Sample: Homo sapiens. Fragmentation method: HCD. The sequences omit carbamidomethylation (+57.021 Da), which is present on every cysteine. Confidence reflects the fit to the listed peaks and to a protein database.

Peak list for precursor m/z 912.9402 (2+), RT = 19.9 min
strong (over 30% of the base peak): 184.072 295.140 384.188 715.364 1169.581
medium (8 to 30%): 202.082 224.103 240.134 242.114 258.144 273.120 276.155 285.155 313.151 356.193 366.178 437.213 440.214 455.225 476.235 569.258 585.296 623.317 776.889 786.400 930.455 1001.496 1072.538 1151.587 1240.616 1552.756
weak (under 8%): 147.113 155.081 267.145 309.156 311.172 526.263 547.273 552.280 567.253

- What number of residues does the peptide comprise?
  The peptide is 21 residues long.

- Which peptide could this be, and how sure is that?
  * (+43.01)-SAAPGSAAPAAGSAPAAAEEK (prob. 99%)

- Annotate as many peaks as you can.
  1169.581 is y13, 384.188 is internal-PGSAA, 715.364 is y7, 184.072 is b2-H2O, 273.120 is b3, 313.151 is internal-APGS, 242.114 is internal-PGS, 930.455 is y10, 1240.616 is y14, 455.225 is internal-PAAGSA, 1552.756 is y18, 202.082 is b2, 786.400 is y8, 1001.496 is y11, 476.235 is y4, 240.134 is internal-AAP, 224.103 is internal-PGS-H2O, 258.144 is y2-H2O, 440.214 is internal-PAAAE, 776.889 is y18^2+, 276.155 is y2, 569.258 is internal-PAAAEE, 585.296 is y13^2+, 155.081 is internal-PG, 567.253 is b7-H2O, 311.172 is internal-AAPA, 547.273 is y5, 147.113 is y1